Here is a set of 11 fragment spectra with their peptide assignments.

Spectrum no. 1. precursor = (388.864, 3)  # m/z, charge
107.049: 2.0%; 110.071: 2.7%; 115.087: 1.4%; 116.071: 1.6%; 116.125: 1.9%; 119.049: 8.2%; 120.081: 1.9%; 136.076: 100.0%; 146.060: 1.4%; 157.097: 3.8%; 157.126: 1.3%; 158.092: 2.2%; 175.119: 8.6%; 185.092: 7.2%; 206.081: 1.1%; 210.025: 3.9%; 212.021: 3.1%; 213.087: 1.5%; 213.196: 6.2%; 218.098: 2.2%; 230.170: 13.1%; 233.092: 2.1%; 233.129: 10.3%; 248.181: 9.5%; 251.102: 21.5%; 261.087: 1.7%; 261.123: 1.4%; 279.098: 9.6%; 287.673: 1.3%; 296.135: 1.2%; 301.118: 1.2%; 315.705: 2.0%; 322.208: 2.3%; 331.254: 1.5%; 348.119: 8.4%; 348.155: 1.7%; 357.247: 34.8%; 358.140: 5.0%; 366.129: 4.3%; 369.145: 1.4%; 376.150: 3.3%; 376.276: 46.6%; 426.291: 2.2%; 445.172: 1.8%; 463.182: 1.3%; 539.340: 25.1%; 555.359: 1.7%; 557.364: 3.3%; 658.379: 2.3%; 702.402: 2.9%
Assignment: DYSPYYK[TMT6plex]
Conf.: high
Other possibilities: -
Intensity explained: 67%
Bonds covered: 5 of 6
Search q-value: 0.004
Precursor neutral mass: 1163.570 Da
Annotated peaks:
  136.076 imm. Y
  157.097 int SP-CO
  185.092 int SP
  230.170 whole tag
  233.129 int PY-CO
  251.102 a2
  261.087 b2-H2O
  261.123 int PY
  279.098 b2
  348.119 b3-H2O
  348.155 int YSP
  366.129 b3
  376.276 y1
  445.172 b4-H2O
  463.182 b4
  539.340 y2
  702.402 y3

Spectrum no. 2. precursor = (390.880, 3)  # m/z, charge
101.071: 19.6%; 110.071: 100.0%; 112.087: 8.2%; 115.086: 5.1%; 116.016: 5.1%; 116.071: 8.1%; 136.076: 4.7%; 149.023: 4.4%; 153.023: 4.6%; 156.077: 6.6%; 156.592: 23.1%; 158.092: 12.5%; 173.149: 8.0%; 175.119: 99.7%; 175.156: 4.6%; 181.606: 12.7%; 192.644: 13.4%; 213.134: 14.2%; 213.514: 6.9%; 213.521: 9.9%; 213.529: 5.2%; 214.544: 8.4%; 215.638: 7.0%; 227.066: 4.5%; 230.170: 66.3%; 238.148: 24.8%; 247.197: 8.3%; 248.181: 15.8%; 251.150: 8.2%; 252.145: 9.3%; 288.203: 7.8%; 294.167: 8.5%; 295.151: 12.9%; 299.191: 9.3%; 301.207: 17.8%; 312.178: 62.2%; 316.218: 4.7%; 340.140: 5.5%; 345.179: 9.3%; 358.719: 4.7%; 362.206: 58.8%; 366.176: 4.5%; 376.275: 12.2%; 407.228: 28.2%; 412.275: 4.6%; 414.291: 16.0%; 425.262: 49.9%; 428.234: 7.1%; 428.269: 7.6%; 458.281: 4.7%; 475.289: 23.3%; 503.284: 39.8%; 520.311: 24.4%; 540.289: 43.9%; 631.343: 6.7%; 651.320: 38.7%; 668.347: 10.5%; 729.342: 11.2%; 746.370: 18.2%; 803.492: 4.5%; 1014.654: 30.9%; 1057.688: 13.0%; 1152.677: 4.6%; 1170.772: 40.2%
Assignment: [TMT6plex]-C[Carbamidomethyl]IQDLHR
Conf.: high
Other possibilities: -
Intensity explained: 63%
Bonds covered: 5 of 6
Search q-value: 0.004
Precursor neutral mass: 1169.618 Da
Annotated peaks:
  101.071 imm. Q
  110.071 imm. H
  112.087 imm. R-NH3
  156.592 y2(2+)
  158.092 y1-NH3
  175.119 y1
  213.134 y3(2+)
  230.170 whole tag
  251.150 int LH
  294.167 y2-H2O
  295.151 y2-NH3
  312.178 y2
  362.206 a1
  366.176 int DLH
  425.262 y3
  475.289 a2
  503.284 b2
  540.289 y4
  631.343 b3
  651.320 y5-NH3
  668.347 y5
  729.342 b4-NH3
  746.370 b4

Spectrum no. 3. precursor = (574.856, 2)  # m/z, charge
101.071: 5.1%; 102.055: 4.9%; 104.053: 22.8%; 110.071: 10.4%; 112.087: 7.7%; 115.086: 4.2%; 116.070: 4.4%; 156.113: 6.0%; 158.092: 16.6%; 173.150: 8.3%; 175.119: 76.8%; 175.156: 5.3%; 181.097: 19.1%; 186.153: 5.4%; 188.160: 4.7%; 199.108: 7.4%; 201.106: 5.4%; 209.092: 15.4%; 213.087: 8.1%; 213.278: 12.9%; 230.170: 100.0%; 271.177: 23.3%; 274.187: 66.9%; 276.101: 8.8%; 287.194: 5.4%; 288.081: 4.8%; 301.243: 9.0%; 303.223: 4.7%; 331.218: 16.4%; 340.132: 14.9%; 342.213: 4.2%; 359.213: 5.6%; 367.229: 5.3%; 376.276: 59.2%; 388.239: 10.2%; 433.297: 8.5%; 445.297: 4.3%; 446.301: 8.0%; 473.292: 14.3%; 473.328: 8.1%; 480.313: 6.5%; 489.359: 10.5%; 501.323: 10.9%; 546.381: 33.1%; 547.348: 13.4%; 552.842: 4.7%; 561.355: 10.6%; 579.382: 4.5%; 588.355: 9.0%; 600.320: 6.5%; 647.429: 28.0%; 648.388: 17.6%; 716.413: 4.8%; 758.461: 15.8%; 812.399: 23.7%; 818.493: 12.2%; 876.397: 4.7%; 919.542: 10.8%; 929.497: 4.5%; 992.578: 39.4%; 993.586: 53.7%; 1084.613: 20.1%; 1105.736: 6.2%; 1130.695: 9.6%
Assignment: [TMT6plex]-TGLSGAGK[TMT6plex]
Conf.: high
Other possibilities: -
Intensity explained: 27%
Bonds covered: 6 of 7
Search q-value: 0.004
Precursor neutral mass: 1147.697 Da
Annotated peaks:
  230.170 whole tag
  303.223 a1
  331.218 b1
  376.276 y1
  388.239 b2
  433.297 y2
  473.328 a3
  501.323 b3
  561.355 y4
  588.355 b4
  648.388 y5
  716.413 b6
  818.493 y7

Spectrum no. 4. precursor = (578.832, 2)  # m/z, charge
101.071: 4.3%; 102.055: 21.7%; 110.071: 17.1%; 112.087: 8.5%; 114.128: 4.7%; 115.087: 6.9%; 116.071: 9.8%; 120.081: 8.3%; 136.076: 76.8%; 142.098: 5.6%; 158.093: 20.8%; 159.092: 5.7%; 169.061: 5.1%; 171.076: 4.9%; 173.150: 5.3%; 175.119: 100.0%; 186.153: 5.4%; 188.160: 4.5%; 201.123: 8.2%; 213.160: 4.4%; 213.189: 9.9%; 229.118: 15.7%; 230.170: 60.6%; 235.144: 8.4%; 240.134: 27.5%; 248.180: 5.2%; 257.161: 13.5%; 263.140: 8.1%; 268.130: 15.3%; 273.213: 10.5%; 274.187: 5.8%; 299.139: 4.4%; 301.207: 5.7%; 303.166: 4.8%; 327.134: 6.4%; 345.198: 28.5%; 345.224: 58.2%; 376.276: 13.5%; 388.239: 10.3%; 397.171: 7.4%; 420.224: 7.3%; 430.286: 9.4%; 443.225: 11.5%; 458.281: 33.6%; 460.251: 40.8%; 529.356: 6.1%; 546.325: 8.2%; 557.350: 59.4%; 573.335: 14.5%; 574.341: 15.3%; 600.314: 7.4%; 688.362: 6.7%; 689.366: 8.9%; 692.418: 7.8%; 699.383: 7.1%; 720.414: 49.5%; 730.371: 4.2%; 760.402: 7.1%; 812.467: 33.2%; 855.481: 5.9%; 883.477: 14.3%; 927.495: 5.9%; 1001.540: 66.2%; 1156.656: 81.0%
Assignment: [TMT6plex]-DLVYYVR
Conf.: high
Other possibilities: -
Intensity explained: 58%
Bonds covered: 6 of 6
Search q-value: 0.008
Precursor neutral mass: 1155.649 Da
Annotated peaks:
  112.087 imm. R-NH3
  136.076 imm. Y
  158.093 y1-NH3
  175.119 y1
  213.160 int LV
  230.170 whole tag
  235.144 int VY-CO
  257.161 y2-NH3
  263.140 int VY
  274.187 y2
  299.139 int YY-CO
  327.134 int YY
  345.198 b1
  420.224 y3-NH3
  430.286 a2
  458.281 b2
  529.356 a3
  557.350 b3
  600.314 y4
  692.418 a4
  699.383 y5
  720.414 b4
  812.467 y6
  855.481 a5
  883.477 b5
  1156.656 p

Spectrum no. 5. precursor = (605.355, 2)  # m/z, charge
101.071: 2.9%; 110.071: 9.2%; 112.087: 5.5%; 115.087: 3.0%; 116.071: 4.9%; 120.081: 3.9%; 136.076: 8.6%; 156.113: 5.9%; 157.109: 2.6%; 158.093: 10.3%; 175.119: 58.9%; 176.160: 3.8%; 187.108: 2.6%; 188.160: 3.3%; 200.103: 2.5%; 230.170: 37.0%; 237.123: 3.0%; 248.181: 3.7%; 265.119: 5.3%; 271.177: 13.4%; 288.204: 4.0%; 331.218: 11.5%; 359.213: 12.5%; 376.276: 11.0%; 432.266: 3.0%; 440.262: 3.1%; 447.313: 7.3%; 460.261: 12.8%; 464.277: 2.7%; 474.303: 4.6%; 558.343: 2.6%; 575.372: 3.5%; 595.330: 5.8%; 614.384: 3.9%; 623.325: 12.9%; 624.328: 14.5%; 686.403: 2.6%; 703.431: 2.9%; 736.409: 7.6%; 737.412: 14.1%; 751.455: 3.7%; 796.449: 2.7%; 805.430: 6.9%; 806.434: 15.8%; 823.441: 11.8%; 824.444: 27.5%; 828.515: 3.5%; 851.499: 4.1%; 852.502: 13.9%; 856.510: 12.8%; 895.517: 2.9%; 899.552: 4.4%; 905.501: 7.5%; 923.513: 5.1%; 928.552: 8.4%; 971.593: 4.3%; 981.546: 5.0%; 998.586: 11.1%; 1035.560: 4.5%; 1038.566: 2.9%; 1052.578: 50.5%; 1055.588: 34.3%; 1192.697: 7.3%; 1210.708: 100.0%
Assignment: [TMT6plex]-ETYLSVLR
Conf.: high
Other possibilities: -
Intensity explained: 34%
Bonds covered: 7 of 7
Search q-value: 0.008
Precursor neutral mass: 1208.695 Da
Annotated peaks:
  112.087 imm. R-NH3
  136.076 imm. Y
  157.109 y1-H2O
  158.093 y1-NH3
  175.119 y1
  230.170 whole tag
  271.177 y2-NH3
  288.204 y2
  331.218 a1
  359.213 b1
  432.266 a2
  460.261 b2
  474.303 y4
  595.330 a3
  623.325 b3
  736.409 b4
  805.430 b5-H2O
  823.441 b5
  851.499 y7

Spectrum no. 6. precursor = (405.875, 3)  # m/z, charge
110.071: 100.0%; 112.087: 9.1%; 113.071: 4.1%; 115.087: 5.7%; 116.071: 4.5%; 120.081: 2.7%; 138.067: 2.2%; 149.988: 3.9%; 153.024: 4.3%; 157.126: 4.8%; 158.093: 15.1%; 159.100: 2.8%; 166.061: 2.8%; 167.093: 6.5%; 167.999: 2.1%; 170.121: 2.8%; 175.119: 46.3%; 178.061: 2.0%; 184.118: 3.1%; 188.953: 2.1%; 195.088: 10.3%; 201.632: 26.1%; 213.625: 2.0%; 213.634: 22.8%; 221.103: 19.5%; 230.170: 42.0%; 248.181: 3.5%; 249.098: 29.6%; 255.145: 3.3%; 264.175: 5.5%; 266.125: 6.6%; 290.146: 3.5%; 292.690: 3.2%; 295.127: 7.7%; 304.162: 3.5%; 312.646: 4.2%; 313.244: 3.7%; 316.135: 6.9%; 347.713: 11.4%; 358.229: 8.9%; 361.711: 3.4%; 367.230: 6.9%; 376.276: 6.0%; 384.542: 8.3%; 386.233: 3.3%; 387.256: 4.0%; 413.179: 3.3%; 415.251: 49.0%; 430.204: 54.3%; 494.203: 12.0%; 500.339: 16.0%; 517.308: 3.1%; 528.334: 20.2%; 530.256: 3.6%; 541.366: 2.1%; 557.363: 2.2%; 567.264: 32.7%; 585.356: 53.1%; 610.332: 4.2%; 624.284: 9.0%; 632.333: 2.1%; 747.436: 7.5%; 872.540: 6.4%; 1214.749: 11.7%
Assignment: [TMT6plex]-GAGLGHGM[Oxidation]DR
Conf.: high
Other possibilities: -
Intensity explained: 66%
Bonds covered: 7 of 9
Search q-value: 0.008
Precursor neutral mass: 1214.603 Da
Annotated peaks:
  110.071 imm. H
  112.087 imm. R-NH3
  158.093 y1-NH3
  167.093 int GH-CO
  175.119 y1
  195.088 int GH
  230.170 whole tag
  290.146 y2
  316.135 y5(2+)
  358.229 b2
  361.711 b6(2+)
  384.542 p-CH4SO(3+)
  387.256 a3
  415.251 b3
  430.204 y4-CH4SO
  494.203 y4
  500.339 a4
  528.334 b4
  557.363 a5
  567.264 y5-CH4SO
  585.356 b5
  624.284 y6-CH4SO

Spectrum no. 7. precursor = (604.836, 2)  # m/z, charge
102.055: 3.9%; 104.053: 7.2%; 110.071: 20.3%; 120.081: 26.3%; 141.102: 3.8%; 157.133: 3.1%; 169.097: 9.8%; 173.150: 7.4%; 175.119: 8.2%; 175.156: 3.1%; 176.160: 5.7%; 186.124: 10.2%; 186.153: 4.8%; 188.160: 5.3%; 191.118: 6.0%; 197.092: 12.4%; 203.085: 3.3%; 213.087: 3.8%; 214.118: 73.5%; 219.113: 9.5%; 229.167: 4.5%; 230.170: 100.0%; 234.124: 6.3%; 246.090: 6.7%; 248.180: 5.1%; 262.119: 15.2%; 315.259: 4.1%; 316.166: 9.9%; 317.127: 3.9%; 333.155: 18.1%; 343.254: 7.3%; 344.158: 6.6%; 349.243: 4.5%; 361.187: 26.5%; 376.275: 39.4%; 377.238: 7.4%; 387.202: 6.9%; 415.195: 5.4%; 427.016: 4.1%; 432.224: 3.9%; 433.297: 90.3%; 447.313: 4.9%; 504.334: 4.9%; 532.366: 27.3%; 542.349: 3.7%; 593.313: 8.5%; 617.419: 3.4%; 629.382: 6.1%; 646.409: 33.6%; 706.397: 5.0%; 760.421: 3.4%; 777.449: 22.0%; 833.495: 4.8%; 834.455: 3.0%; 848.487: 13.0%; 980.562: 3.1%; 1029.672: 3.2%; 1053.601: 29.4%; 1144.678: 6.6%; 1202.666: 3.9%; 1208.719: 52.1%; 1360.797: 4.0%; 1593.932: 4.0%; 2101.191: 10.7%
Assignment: VNFAMNVGK[TMT6plex]
Conf.: high
Other possibilities: -
Intensity explained: 67%
Bonds covered: 7 of 8
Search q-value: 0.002
Precursor neutral mass: 1207.657 Da
Annotated peaks:
  104.053 imm. M
  120.081 imm. F
  186.124 a2
  191.118 int FA-CO
  197.092 b2-NH3
  203.085 int AM
  214.118 b2
  219.113 int FA
  230.170 whole tag
  234.124 int NF-CO
  246.090 int MN
  262.119 int NF
  317.127 int AMN
  333.155 int NFA
  344.158 b3-NH3
  361.187 b3
  376.275 y1
  415.195 b4-NH3
  432.224 b4
  433.297 y2
  532.366 y3
  629.382 y4-NH3
  646.409 y4
  760.421 y5-NH3
  777.449 y5
  848.487 y6

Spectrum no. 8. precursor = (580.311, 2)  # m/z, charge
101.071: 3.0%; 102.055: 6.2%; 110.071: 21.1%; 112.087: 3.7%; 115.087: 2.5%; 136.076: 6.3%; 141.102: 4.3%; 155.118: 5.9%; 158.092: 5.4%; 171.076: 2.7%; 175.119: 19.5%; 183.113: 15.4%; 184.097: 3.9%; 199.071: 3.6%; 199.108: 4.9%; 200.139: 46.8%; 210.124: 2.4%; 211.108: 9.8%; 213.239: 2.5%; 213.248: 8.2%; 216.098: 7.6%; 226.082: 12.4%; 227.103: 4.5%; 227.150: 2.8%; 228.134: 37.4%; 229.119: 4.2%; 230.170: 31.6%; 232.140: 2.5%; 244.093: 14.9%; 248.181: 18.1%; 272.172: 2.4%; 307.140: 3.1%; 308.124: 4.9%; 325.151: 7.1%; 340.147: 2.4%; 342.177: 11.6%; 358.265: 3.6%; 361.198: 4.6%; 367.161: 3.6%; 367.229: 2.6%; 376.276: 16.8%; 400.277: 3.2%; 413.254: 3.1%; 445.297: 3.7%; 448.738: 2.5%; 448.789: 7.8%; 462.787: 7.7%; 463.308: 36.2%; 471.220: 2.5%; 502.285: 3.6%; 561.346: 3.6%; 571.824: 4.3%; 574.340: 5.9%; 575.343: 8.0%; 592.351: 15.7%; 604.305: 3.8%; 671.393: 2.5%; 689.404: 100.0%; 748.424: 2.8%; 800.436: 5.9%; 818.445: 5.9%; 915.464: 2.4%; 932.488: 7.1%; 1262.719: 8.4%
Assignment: NLNEPESK[TMT6plex]
Conf.: high
Other possibilities: -
Intensity explained: 65%
Bonds covered: 6 of 7
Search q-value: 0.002
Precursor neutral mass: 1158.607 Da
Annotated peaks:
  102.055 imm. E
  199.108 int EP-CO
  200.139 a2
  210.124 b2-H2O
  211.108 b2-NH3
  216.098 int NE-CO
  226.082 int NE-H2O
  227.103 int EP
  228.134 b2
  230.170 whole tag
  244.093 int NE
  325.151 b3-NH3
  342.177 b3
  358.265 y1-H2O
  376.276 y1
  445.297 y2-H2O
  463.308 y2
  471.220 b4
  574.340 y3-H2O
  592.351 y3
  671.393 y4-H2O
  689.404 y4
  800.436 y5-H2O
  818.445 y5
  915.464 y6-NH3
  932.488 y6

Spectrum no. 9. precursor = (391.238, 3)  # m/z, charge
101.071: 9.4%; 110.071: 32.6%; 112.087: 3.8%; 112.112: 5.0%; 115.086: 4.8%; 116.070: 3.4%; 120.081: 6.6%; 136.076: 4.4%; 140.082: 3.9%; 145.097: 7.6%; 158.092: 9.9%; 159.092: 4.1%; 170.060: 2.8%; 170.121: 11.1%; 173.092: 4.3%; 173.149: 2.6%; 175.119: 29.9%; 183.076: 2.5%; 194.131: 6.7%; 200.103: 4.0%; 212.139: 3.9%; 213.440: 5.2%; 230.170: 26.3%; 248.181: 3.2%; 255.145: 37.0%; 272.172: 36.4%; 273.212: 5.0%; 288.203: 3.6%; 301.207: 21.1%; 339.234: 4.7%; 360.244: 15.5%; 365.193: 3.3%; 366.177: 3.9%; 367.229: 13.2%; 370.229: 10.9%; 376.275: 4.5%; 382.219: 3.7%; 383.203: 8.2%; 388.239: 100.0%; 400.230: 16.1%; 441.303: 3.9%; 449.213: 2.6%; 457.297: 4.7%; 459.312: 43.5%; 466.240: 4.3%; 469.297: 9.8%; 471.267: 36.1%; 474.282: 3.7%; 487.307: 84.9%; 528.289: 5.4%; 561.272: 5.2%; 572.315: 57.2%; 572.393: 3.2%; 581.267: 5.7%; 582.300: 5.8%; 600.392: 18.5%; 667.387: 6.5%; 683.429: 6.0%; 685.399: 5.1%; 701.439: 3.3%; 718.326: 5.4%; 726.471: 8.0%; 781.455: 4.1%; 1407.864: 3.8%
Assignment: [TMT6plex]-ASVLTAQPR
Conf.: high
Other possibilities: -
Intensity explained: 76%
Bonds covered: 8 of 8
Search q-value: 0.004
Precursor neutral mass: 1170.692 Da
Annotated peaks:
  101.071 imm. Q
  112.087 imm. R-NH3
  145.097 int TA-CO
  158.092 y1-NH3
  173.092 int TA
  175.119 y1
  200.103 int AQ
  230.170 whole tag
  255.145 y2-NH3
  272.172 y2
  273.212 a1
  301.207 b1
  360.244 a2
  370.229 b2-H2O
  382.219 y3-H2O
  383.203 y3-NH3
  388.239 b2
  400.230 y3
  459.312 a3
  469.297 b3-H2O
  471.267 y4
  487.307 b3
  572.315 y5
  572.393 a4
  600.392 b4
  667.387 y6-H2O
  683.429 b5-H2O
  685.399 y6
  701.439 b5

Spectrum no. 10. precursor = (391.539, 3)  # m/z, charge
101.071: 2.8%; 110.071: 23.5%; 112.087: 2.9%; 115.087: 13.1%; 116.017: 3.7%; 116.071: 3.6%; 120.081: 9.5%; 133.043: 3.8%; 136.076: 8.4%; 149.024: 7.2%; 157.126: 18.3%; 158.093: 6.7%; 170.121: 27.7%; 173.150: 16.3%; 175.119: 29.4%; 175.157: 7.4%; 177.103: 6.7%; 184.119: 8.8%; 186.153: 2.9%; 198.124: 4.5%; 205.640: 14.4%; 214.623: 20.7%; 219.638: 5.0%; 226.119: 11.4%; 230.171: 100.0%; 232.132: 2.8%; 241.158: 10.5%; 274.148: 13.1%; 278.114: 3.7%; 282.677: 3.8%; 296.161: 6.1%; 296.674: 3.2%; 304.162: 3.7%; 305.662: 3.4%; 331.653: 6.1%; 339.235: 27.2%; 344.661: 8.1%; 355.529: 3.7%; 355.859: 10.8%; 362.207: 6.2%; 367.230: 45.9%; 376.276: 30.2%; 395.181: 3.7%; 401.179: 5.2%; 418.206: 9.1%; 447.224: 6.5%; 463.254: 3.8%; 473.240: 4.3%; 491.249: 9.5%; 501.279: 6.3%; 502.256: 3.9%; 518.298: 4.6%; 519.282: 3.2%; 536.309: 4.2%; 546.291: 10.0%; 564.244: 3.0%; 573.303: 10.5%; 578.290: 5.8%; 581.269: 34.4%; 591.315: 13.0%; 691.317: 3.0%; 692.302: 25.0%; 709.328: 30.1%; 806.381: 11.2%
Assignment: [TMT6plex]-HPQYNQ[Deamidated]R
Conf.: high
Other possibilities: -
Intensity explained: 51%
Bonds covered: 6 of 6
Precursor neutral mass: 1171.595 Da
Annotated peaks:
  101.071 imm. Q
  110.071 imm. H
  112.087 imm. R-NH3
  136.076 imm. Y
  158.093 y1-NH3
  175.119 y1
  184.119 b1(2+)
  230.171 whole tag
  296.674 b3(2+)
  304.162 y2
  339.235 a1
  367.230 b1
  395.181 y6-NH3(2+)
  401.179 y3-NH3
  418.206 y3
  564.244 y4-NH3
  581.269 y4
  692.302 y5-NH3
  709.328 y5
  806.381 y6

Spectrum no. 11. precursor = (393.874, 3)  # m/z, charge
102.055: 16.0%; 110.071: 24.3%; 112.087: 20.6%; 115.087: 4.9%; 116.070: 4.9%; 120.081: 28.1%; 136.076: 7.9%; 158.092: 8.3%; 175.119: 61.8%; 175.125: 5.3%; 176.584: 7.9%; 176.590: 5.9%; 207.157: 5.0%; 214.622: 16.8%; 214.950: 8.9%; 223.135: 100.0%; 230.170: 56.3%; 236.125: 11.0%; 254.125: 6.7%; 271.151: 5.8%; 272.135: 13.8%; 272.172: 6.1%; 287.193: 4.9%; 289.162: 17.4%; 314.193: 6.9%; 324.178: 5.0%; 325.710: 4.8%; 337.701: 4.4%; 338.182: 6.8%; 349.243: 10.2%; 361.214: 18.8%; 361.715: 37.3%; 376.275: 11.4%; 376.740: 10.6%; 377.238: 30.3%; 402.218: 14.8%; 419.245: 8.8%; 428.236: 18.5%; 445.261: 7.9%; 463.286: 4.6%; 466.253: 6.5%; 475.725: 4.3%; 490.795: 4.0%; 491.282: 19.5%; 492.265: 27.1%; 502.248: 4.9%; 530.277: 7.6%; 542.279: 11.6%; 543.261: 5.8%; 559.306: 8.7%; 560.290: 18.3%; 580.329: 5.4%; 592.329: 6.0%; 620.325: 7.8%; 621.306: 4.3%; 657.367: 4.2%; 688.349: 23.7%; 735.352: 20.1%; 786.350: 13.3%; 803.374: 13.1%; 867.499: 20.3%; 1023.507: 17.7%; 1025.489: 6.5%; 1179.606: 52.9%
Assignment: [TMT6plex]-FNEN[Deamidated]NRR
Conf.: fairly high
Other possibilities: -
Intensity explained: 60%
Bonds covered: 5 of 6
Precursor neutral mass: 1178.600 Da
Annotated peaks:
  102.055 imm. E
  112.087 imm. R-NH3
  120.081 imm. F
  158.092 y1-NH3
  175.119 y1
  214.622 y3-NH3(2+)
  223.135 y3(2+)
  230.170 whole tag
  271.151 int NR
  272.135 y4-NH3(2+)
  314.193 y2-NH3
  349.243 a1
  377.238 b1
  428.236 y3-NH3
  445.261 y3
  463.286 a2
  491.282 b2
  542.279 y4-H2O
  543.261 y4-NH3
  560.290 y4
  592.329 a3
  620.325 b3
  735.352 b4
  786.350 y6-NH3
  803.374 y6
  1179.606 p

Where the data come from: Taxonomy: Homo sapiens. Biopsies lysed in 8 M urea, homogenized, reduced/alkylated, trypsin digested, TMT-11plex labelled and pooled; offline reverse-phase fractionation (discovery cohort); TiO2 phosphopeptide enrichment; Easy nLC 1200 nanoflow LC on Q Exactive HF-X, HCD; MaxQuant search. Digestion was done with trypsin. MS/MS acquired on Q Exactive HF-X. Where isotope peaks gave a fragment's charge, it was converted to its singly charged m/z.